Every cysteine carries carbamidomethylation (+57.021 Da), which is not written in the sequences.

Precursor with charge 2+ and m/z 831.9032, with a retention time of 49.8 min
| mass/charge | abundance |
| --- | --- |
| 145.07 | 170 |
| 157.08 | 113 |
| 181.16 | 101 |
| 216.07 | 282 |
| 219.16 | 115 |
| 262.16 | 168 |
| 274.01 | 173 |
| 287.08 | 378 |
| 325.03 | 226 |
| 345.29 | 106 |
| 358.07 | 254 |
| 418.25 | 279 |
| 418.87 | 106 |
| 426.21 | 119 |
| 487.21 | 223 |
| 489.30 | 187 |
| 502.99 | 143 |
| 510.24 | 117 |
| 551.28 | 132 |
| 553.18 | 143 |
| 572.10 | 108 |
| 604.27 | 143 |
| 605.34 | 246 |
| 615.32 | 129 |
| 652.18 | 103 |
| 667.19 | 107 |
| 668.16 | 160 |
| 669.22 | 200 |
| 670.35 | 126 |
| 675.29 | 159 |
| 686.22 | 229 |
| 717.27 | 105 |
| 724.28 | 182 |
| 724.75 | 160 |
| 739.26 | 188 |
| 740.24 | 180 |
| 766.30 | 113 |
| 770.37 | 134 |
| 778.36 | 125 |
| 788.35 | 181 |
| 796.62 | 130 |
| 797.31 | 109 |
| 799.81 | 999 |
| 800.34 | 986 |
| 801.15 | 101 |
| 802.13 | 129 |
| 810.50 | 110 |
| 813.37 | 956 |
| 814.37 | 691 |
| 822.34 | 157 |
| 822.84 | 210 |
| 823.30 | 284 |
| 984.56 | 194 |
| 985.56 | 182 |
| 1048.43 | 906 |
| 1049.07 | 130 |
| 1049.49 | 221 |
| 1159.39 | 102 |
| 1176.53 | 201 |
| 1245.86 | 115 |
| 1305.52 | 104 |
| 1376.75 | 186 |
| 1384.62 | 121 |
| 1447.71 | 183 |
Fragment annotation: 262.16 [y2 +DK]; 652.18 [y5 +QM[Oxidation]D]; 739.26 [y6 +S]; 1048.43 [y9 +PLV]; 1176.53 [y10 +K]; 1305.52 [y11 +E]; 1376.75 [y12 +A]; 1447.71 [y13 +A]; 724.28 [y13 2+]; 788.35 [y14 2+ +Q]; 216.07 [b2 +SQ]; 287.08 [b3 +A]; 358.07 [b4 +A]; 487.21 [b5 +E]; 615.32 [b6 +K]; 1384.62 [b13-NH3]; 822.84 [precursor-H2O 2+]
First choice: SQAAEKPLVSQM[Oxidation]DDK - 0.99
Formula: C68H115N19O27S; Calculated mass: 1661.7931 Da; Precursor mass error: -0.7 ppm; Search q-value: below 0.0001; Species: Mus musculus

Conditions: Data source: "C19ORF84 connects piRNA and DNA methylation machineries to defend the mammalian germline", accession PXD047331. Biological source: Mus musculus. The proteins were cleaved with trypsin. Fragmentation was carried out by HCD, with Orbitrap Fusion Lumos as the instrument. Expect fragment mass errors of up to 0.5 m/z.